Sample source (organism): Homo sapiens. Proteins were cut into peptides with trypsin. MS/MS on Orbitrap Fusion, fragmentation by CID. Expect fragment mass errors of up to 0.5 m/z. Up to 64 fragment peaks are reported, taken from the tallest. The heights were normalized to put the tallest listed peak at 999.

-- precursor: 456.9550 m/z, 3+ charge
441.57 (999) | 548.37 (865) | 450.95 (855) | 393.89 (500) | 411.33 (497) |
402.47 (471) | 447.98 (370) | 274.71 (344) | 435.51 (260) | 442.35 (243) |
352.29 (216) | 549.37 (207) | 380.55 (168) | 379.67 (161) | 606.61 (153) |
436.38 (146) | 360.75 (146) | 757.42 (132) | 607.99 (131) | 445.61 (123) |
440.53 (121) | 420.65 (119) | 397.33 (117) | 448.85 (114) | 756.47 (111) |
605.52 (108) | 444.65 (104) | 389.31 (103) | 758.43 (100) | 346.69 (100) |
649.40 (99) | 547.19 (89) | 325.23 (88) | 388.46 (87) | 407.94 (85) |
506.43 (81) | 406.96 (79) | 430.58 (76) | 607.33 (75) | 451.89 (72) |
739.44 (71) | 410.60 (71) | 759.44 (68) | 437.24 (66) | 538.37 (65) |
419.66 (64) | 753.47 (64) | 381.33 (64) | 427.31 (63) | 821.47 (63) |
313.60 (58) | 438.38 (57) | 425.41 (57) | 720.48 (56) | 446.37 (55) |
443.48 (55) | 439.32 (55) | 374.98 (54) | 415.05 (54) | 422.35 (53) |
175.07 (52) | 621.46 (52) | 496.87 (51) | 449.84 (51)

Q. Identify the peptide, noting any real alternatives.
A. (tmtpro)-RSTATPK(tmtpro)
Probability correct: 85%

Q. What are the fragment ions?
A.
y2 or b2: 548.37
y5^2 or b5^2: 411.33
b5-18^2 or y5-18^2: 402.47
b2^2 or y2^2: 274.71
y4^2 or b4^2: 360.75
y3 or b3: 649.40
b3^2 or y3^2: 325.23
a3: 621.46

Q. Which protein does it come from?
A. Proline-rich protein 12 (PRR12, Q9ULL5), residues 410 to 416.